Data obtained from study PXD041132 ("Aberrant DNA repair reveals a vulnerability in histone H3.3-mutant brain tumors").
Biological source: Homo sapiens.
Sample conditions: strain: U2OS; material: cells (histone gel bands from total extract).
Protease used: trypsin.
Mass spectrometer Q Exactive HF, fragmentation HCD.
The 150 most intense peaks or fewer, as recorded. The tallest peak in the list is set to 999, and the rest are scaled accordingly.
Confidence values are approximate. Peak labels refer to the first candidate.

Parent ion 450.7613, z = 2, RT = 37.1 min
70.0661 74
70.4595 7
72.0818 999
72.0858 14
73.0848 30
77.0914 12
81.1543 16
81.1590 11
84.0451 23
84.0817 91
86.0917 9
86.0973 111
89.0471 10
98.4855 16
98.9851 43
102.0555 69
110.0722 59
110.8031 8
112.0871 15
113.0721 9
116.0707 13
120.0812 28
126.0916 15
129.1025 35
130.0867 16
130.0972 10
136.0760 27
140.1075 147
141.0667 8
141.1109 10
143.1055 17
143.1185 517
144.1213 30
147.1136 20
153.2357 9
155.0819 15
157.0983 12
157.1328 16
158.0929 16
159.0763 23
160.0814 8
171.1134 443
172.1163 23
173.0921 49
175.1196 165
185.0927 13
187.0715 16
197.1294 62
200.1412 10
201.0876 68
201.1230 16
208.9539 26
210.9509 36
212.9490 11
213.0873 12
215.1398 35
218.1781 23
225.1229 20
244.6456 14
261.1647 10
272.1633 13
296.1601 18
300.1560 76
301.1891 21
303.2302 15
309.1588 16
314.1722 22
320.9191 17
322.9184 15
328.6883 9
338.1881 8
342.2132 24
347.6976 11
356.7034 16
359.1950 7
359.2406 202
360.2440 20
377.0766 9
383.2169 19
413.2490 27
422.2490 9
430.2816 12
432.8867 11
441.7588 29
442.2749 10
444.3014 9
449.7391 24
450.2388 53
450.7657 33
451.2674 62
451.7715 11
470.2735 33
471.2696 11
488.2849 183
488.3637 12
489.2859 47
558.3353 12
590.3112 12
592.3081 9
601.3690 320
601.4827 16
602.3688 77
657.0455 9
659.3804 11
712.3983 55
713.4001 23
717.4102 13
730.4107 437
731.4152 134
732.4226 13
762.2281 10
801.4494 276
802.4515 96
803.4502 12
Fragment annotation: 72.0818 immonium V, 73.0848 immonium V M+1, 84.0451 immonium E-H2O, 86.0973 immonium L/I, 102.0555 immonium E, 112.0871 immonium R-NH3, 143.1185 a2, 144.1213 a2 M+1, 158.0929 y1-NH3, 171.1134 b2, 172.1163 b2 M+1, 173.0921 int. AE-CO, 175.1196 y1, 201.0876 int. AE, 272.1633 a3, 296.1601 int. EK[+56.0262]-H2O, 300.1560 b3, 301.1891 y4^2, 314.1722 int. EK[+56.0262], 342.2132 y2-NH3, 356.7034 y5-H2O^2, 359.2406 y2, 360.2440 y2 M+1, 441.7588 parent-H2O^2, 450.7657 parent^2, 470.2735 y3-H2O, 488.2849 y3, 489.2859 y3 M+1, 601.3690 y4, 602.3688 y4 M+1, 712.3983 y5-H2O, 713.4001 y5-H2O M+1, 730.4107 y5, 731.4152 y5 M+1, 732.4226 y5 M+2, 801.4494 y6, 802.4515 y6 M+1, 803.4502 y6 M+2
Proposed peptide: VAELEK[+56.0262]R 0.90
PTMs: propionylation on K6; Chemical formula: C39H69N11O13; Error: +0.5 ppm; Cleavages seen: 6 of 6; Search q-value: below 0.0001; Protein's organism: Homo sapiens; Order not fixed by the main ion series: none